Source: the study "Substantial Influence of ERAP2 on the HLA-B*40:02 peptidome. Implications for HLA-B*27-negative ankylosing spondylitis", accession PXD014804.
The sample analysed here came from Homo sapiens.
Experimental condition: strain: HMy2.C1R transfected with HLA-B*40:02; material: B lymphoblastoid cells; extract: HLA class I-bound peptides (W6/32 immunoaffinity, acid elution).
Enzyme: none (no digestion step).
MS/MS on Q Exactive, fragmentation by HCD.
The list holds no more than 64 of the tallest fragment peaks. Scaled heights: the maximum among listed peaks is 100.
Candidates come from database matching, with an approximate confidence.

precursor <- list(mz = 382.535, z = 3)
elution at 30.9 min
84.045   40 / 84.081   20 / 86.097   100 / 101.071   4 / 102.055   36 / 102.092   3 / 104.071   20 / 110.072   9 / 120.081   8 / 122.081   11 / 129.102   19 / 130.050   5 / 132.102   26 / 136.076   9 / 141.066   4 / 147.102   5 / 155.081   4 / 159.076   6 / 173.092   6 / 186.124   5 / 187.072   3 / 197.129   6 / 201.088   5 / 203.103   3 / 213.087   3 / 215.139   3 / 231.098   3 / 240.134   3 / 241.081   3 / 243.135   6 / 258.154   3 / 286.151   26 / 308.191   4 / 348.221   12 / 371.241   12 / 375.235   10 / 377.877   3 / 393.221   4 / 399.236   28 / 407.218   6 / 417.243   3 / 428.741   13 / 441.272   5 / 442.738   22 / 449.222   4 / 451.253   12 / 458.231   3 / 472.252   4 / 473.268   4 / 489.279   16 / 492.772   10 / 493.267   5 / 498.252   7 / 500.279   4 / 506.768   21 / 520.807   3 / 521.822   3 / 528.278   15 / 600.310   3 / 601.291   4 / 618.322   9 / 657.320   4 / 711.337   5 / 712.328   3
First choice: REIEENSRL (very strong, 99%)
Theoretical neutral mass: 1144.5836 Da
Explained intensity: 50%
Backbone bonds with an ion: 6 of 8
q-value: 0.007
Organism: Homo sapiens
Fragment matches:
84.05	Imm-E-H2O
86.10	Imm-L/I
102.06	Imm-E
132.10	y1
258.15	a2
286.15	b2
371.24	a3
375.24	y3
399.24	b3
472.25	y4-NH3
489.28	y4
500.28	a4
528.28	b4
600.31	y5-H2O
601.29	y5-NH3
618.32	y5
657.32	b5